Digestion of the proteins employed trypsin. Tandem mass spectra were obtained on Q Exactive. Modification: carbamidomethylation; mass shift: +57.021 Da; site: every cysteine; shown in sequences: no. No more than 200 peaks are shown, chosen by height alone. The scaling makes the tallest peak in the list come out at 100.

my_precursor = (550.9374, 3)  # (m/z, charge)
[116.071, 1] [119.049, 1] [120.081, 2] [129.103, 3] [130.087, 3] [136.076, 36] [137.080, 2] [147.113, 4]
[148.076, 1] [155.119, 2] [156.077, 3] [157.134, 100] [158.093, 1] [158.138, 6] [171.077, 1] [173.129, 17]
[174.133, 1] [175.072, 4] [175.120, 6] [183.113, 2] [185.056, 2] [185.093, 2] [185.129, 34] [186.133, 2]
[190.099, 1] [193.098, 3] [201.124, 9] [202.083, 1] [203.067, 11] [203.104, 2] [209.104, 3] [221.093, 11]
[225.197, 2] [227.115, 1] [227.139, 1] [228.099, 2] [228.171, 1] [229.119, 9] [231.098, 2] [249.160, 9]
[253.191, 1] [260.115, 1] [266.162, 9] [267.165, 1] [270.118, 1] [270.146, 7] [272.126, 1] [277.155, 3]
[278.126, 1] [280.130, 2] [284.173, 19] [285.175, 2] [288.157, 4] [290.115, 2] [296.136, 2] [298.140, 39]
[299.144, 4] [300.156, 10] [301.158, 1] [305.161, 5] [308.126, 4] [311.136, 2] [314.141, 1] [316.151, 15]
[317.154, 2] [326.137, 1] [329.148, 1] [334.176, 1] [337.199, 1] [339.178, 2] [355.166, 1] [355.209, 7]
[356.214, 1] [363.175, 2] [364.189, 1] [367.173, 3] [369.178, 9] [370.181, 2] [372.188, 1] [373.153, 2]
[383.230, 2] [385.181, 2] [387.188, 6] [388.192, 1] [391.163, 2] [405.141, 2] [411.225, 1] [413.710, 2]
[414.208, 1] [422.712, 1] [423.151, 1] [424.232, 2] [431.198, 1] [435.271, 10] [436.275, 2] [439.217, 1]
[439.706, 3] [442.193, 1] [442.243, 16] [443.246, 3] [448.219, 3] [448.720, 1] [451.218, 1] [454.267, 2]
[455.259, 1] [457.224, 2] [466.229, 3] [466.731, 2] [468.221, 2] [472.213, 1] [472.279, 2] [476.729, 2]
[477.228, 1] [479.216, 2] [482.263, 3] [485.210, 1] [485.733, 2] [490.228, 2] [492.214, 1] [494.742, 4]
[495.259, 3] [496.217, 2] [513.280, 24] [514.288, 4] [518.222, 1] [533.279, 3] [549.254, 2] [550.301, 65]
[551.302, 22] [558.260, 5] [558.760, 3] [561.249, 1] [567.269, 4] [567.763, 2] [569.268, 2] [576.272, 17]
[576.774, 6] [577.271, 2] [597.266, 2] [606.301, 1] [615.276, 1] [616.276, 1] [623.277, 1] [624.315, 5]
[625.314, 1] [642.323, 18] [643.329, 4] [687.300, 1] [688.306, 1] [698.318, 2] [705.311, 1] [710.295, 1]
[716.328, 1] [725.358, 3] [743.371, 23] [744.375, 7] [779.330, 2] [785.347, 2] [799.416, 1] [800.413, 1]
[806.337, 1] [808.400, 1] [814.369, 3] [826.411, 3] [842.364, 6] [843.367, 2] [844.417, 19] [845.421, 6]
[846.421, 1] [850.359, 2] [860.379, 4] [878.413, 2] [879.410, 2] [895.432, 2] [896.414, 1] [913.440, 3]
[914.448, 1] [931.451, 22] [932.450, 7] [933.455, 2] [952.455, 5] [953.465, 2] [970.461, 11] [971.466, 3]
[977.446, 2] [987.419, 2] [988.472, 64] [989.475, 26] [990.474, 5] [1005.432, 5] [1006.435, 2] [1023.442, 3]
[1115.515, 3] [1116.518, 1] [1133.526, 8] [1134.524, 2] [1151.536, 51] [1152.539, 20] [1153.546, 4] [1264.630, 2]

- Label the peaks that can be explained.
  y1 147.113; y2 284.173; y3 355.209; y4 442.243; y5 513.280; y6 642.323; y7 743.371; y7²⁺ 372.188; y8 844.417; y8²⁺ 422.712; y9 931.451; y9²⁺ 466.229; y10 988.472; y10²⁺ 494.742; y11 1151.536; y11²⁺ 576.272; y12 1264.630; b2 185.129; b3 300.156; b4 387.188; y1-H2O 129.103; y1-NH3 130.087; y2-H2O 266.162; y3-H2O 337.199; y4-H2O 424.232; y6-H2O 624.315; y7-H2O 725.358; y8-H2O 826.411; y8-H2O²⁺ 413.710; y9-H2O 913.440; y9-H2O²⁺ 457.224; y10-H2O 970.461; y10-H2O²⁺ 485.733; y11-H2O 1133.526; y11-H2O²⁺ 567.269; y11-NH3²⁺ 567.763; b4-H2O 369.178; b5-H2O 482.263; a2 157.134; int SI-CO 173.129; int DS-CO 175.072; int SI-H2O 183.113; int DS-H2O 185.056; int TT-H2O 185.093; int YG-CO 193.098; int SI 201.124; int DS 203.067; int TT 203.104; int AH 209.104; int YG 221.093; int LD 229.119; int TE 231.098; int IY-CO 249.160; int IY 277.155; int SAH-H2O 278.126; int YGS-H2O 290.115; int SAH 296.136; int LDS-H2O 298.140; int YGS 308.126; int LDS 316.151; int IYG 334.176; int SIY 364.189; int ASAH 367.173; int DSIY 479.216; Y immonium 136.076; Y immonium isotope 137.080; a2 isotope 158.138; int SI-CO isotope 174.133; b2 isotope 186.133; y2-H2O isotope 267.165; y2 isotope 285.175; int LDS-H2O isotope 299.144; b3 isotope 301.158; int LDS isotope 317.154; y3 isotope 356.214; b4-H2O isotope 370.181; b4 isotope 388.192; y8-H2O²⁺ isotope 414.208; y4 isotope 443.246; y9²⁺ isotope 466.731; y5 isotope 514.288; y11²⁺ isotope 576.774; y11²⁺ 2nd isotope 577.271; y6-H2O isotope 625.314; y6 isotope 643.329; y7 isotope 744.375; y8 isotope 845.421; y8 2nd isotope 846.421; y9-H2O isotope 914.448; y9 isotope 932.450; y9 2nd isotope 933.455; y10-H2O isotope 971.466; y10 isotope 989.475; y10 2nd isotope 990.474; y11-H2O isotope 1134.524; y11 isotope 1152.539; y11 2nd isotope 1153.546

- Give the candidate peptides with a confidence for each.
  * ALDSIYGSTTEASAHK, almost certain

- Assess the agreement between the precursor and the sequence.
  The error is +0.4 ppm relative to the theoretical m/z of 550.9372.